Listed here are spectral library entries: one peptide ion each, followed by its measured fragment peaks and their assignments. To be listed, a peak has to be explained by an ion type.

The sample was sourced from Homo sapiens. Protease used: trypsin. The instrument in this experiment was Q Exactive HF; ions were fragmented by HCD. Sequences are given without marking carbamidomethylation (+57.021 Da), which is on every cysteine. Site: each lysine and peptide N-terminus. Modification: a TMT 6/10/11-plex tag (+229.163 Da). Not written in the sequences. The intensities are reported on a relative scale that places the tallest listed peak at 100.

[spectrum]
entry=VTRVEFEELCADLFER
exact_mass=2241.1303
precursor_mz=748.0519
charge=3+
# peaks
112.087[11.5%] <immonium R-NH3>
120.081[100.0%] <immonium F>
133.043[21.4%] <immonium C(cam)>
158.092[14.9%] <y1-NH3>
175.119[78.6%] <y1>
201.123[9.0%] <int VE-CO>
204.080[5.5%] <int CA-CO>
226.119[10.2%] <y3^2+>
229.118[7.1%] <int VE>
230.170[49.8%] <intact tag>
232.075[7.8%] <int CA>
233.165[9.9%] <int LF-CO>
241.082[5.9%] <int EE-H2O>
249.123[15.1%] <int EF-CO>
259.092[5.0%] <int EE>
261.160[4.6%] <int LF>
274.122[6.1%] <int LC>
277.118[15.6%] <int EF>
287.135[12.2%] <y2-NH3>
293.697[12.6%] <b3^2+>
301.243[6.6%] <a1>
304.161[9.5%] <y2>
329.239[12.9%] <b1>
347.102[29.8%] <int CAD>
406.161[5.1%] <int EFE>
407.753[16.5%] <b5^2+>
430.286[7.2%] <b2>
434.203[12.1%] <y3-NH3>
451.230[10.2%] <y3>
460.186[4.5%] <int LCAD>
545.809[22.9%] <b7^2+>
547.287[4.9%] <y4-NH3>
564.314[76.5%] <y4>
569.361[29.5%] <b3-NH3>
610.330[39.2%] <b8^2+>
662.314[6.1%] <y5-NH3>
666.872[20.2%] <b9^2+>
668.429[23.8%] <b4-NH3>
679.339[11.5%] <y5>
750.377[17.5%] <y6>
782.404[5.2%] <b11^2+>
797.472[33.1%] <b5-NH3>
830.916[4.4%] <b12-H2O^2+>
839.919[61.7%] <b12^2+>
910.409[24.5%] <y7>
944.541[8.7%] <b6-NH3>
1023.493[19.9%] <y8>
1073.582[7.4%] <b7-NH3>
1090.609[6.9%] <b7>
1134.524[4.4%] <y9-H2O>
1152.536[11.8%] <y9>
1191.656[5.7%] <a8>
1202.626[7.2%] <b8-NH3>
1219.653[12.3%] <b8>
1281.579[5.3%] <y10>
1428.646[8.0%] <y11>
Assignment confidence: 99%